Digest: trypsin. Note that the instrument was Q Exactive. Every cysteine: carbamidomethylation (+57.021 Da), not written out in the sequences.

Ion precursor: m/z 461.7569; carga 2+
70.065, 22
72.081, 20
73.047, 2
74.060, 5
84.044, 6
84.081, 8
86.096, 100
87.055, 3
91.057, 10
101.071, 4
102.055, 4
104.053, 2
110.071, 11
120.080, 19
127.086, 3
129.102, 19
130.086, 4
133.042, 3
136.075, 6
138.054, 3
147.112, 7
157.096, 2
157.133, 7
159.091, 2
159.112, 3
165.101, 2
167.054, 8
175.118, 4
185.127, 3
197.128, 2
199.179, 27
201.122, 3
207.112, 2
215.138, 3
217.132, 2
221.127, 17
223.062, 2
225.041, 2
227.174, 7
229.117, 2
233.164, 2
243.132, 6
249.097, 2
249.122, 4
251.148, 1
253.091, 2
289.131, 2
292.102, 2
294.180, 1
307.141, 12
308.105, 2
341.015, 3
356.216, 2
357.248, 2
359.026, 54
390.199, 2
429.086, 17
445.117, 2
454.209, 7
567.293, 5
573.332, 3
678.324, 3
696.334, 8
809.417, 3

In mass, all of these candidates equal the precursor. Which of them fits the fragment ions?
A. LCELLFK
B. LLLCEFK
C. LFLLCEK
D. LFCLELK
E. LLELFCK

E, which is LLELFCK. Series b and y, matched ions: 3 for A, 5 for B, 2 for C, 2 for D and 8 for E.

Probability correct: 0.99
Explained peaks: 86.096 L/I immonium; 199.179 a2; 120.080 F immonium; 129.102 y1-H2O; 307.141 y2; 696.334 y5; 84.081 K-NH3 immonium; 147.112 y1; 227.174 b2; 454.209 y3; 84.044 E-H2O immonium; 243.132 int(LE); 567.293 y4; 102.055 E immonium; 130.086 y1-NH3; 809.417 y6; 215.138 int(LE-CO); 133.042 C(cam) immonium; 678.324 y5-H2O; 356.216 b3; 308.105 int(FC); 289.131 y2-H2O; 390.199 int(ELF)